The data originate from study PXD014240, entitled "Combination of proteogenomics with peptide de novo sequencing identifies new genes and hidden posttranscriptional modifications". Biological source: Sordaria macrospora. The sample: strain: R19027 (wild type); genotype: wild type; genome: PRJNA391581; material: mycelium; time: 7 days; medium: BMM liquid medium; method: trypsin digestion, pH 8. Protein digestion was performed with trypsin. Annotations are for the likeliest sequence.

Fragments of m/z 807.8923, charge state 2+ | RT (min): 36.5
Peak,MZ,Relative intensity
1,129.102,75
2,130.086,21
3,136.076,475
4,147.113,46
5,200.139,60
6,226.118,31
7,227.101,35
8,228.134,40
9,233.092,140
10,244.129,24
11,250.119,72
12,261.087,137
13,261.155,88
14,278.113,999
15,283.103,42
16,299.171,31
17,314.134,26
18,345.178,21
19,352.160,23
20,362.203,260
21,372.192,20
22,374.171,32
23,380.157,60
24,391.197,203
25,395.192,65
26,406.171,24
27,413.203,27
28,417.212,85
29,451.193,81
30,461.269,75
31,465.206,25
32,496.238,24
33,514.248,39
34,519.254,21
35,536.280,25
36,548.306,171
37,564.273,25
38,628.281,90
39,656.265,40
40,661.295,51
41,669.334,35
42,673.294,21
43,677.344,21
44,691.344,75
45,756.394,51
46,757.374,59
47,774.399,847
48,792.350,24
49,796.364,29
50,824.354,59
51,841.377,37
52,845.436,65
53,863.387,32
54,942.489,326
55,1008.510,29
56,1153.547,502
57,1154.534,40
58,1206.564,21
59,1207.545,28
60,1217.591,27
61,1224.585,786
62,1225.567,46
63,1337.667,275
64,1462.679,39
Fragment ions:
y1: 147.113
y2: 261.155
y3: 362.203
y4: 461.269
y5: 548.306
y6: 677.344
y7: 774.399
y8: 845.436
y9: 942.489
y12: 1153.547
y13: 1224.585
y14: 1337.667
y14(2+): 669.334
b2: 278.113
b3: 391.197
b7: 673.294
b9: 841.377
y1-H2O: 129.102
y1-NH3: 130.086
y2-NH3: 244.129
y3-NH3: 345.178
y7-H2O: 756.394
y7-NH3: 757.374
y13-H2O: 1206.564
b2-NH3: 261.087
b3-NH3: 374.171
b7-NH3: 656.265
b9-NH3: 824.354
a2: 250.119
NL-CO internal: 200.139
GPA internal: 226.118
PE internal: 227.101
NL internal: 228.134
AN[-17.0265]GG internal: 283.103
NLA internal: 299.171
PES internal: 314.134
PAPE internal: 395.192
PESV internal: 413.203
PESVT internal: 514.248
immonium Y: 136.076
ID: YNLAN[-17.0265]GGPAPESVTNK
ID confidence: fair
Precursor neutral mass: 1613.770 Da